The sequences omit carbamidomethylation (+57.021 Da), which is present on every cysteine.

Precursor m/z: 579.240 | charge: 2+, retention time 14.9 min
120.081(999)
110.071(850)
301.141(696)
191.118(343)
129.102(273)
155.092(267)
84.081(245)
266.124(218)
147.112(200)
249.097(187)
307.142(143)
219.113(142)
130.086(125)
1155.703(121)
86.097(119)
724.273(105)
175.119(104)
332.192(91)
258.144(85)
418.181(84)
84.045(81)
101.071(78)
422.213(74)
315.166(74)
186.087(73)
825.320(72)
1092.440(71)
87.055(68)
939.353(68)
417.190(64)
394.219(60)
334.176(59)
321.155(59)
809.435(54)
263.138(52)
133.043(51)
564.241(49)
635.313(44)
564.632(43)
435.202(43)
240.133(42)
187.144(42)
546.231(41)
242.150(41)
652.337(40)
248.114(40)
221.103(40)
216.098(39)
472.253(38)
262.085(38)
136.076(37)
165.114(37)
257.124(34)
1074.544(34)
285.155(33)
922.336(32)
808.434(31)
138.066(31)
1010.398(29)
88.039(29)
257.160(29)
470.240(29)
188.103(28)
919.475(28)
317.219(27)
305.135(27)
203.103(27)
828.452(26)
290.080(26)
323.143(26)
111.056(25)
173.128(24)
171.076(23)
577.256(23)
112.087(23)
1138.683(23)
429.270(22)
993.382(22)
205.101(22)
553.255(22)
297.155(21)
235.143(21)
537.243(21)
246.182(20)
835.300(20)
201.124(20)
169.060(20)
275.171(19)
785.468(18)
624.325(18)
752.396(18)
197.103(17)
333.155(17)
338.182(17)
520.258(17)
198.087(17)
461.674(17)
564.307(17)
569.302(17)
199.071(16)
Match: FANTCEQCK (0.99)
Calculated mass: 1156.4641 Da
Bonds covered: 8 of 8
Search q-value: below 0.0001
Measured neutral mass: 1156.465 Da
Residues the ladder does not order: none
Marked peaks:
mz,ion
84.045,Imm-E-H2O
84.081,Imm-K-NH3
87.055,Imm-N
101.071,Imm-Q
120.081,Imm-F
129.102,y1-H2O+
130.086,y1-NH3+
133.043,Imm-C(cam)
147.112,y1+
191.118,a2+
219.113,b2+
307.142,y2+
333.155,b3+
417.190,y3-H2O+
435.202,y3+
461.674,y7-NH3++
546.231,y4-H2O+
564.241,y4+
724.273,y5+
825.320,y6+
922.336,y7-NH3+
939.353,y7+
993.382,y8-NH3+
1010.398,y8+

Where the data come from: Material from Schistosoma mansoni was analysed. The sample: material: male head; time: adult, 45 days after mouse infection; sex: male. The sample was digested using trypsin.